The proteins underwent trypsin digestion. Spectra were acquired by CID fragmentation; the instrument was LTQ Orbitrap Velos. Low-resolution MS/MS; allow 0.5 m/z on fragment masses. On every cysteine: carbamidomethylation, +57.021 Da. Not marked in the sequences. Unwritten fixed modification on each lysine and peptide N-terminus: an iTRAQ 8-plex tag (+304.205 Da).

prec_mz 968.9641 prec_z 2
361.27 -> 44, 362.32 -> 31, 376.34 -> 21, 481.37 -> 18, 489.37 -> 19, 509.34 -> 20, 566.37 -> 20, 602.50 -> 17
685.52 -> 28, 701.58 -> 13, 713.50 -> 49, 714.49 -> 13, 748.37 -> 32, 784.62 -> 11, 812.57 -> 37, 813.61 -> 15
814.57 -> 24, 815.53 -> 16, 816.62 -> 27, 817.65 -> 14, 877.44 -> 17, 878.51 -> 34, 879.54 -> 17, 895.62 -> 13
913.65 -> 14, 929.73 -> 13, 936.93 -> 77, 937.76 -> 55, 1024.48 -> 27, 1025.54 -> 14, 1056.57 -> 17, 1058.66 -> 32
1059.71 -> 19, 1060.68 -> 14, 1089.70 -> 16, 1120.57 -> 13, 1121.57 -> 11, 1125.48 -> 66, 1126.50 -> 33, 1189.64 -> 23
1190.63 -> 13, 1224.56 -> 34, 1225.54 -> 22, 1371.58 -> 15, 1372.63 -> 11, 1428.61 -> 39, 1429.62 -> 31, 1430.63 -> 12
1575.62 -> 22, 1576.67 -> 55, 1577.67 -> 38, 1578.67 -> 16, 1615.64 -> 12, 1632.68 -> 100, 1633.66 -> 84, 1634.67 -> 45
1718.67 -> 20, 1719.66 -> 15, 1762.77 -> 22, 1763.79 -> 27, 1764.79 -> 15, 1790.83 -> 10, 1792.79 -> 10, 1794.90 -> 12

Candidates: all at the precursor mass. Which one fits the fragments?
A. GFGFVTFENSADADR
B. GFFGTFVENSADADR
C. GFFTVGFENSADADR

GFGFVTFENSADADR (A).

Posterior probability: 90%
Peak assignments:
1125.48,y10
1576.67,b12
713.50,b4
361.27,y3
1428.61,y13
1577.67,b12 isotope
812.57,b5
1224.56,y11
1126.50,y10 isotope
748.37,y7
1429.62,y13 isotope
685.52,a4
1024.48,y9
1763.79,b14 isotope
1189.64,b8
1762.77,b14
1225.54,y11 isotope
1575.62,y14
509.34,b2
566.37,b3
481.37,a2
877.44,y8
813.61,b5 isotope
1371.58,y12
1025.54,y9 isotope
913.65,b6
714.49,b4 isotope
1190.63,b8 isotope
895.62,b6-H2O
1372.63,y12 isotope